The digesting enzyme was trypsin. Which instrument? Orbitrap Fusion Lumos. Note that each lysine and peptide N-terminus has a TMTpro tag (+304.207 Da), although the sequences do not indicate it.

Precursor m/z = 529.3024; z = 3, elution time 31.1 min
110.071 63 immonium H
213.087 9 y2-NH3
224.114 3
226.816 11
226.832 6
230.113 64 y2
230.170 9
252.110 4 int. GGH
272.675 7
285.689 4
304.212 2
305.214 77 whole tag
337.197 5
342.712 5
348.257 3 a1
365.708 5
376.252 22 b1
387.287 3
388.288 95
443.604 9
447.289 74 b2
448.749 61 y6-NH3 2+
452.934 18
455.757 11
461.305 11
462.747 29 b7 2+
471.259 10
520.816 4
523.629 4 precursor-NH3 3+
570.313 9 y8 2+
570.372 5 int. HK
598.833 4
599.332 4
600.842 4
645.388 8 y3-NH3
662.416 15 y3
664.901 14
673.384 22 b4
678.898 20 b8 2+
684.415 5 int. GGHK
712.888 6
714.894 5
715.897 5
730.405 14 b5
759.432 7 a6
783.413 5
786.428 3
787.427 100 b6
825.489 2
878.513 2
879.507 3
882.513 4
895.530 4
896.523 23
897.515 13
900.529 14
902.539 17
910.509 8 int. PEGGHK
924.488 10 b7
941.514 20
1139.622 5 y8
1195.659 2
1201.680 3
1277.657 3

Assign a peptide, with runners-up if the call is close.
AAPEGGHKPN - 0.99

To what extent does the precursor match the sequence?
Using the theoretical m/z of 529.3029, one obtains an error of -1.0 ppm.

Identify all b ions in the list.
b1, b2, b4, b5, b6, b7 and b8.